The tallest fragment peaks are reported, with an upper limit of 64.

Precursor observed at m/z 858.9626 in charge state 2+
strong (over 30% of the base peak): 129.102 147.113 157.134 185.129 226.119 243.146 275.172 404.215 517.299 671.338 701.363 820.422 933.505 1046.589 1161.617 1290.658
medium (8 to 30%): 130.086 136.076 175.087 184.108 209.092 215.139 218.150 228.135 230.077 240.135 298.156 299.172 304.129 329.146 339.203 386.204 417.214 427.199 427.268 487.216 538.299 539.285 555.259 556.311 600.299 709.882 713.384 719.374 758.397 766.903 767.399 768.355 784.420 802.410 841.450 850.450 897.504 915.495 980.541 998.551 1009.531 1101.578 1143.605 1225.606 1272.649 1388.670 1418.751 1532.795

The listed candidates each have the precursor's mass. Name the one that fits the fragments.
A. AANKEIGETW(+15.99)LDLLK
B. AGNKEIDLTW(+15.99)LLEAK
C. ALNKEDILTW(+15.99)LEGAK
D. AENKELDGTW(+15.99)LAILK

ALNKEDILTW(+15.99)LEGAK, option C. The counts of b and y ions that match are 2 for A, 3 for B, 23 for C and 1 for D.

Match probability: 0.99
Explained peaks:
147.11 → y1
218.15 → y2
275.17 → y3
404.22 → y4
517.30 → y5
719.37 → y6
820.42 → y7
933.51 → y8
1046.59 → y9
1161.62 → y10
1290.66 → y11
1418.75 → y12
709.88 → y12^2
1532.80 → y13
766.90 → y13^2
185.13 → b2
299.17 → b3
427.27 → b4
556.31 → b5
671.34 → b6
784.42 → b7
897.50 → b8
998.55 → b9
129.10 → y1-H2O
130.09 → y1-NH3
386.20 → y4-H2O
701.36 → y6-H2O
802.41 → y7-H2O
915.50 → y8-H2O
1143.61 → y10-H2O
1272.65 → y11-H2O
758.40 → y13-NH3^2
538.30 → b5-H2O
539.29 → b5-NH3
767.40 → b7-NH3
980.54 → b9-H2O
157.13 → a2
850.45 → precursor-NH3^2
215.14 → int(LT)
228.14 → int(LN)
243.15 → int(NK)
304.13 → int(TW(+15.99))
417.21 → int(LTW(+15.99))
487.22 → int(NKED)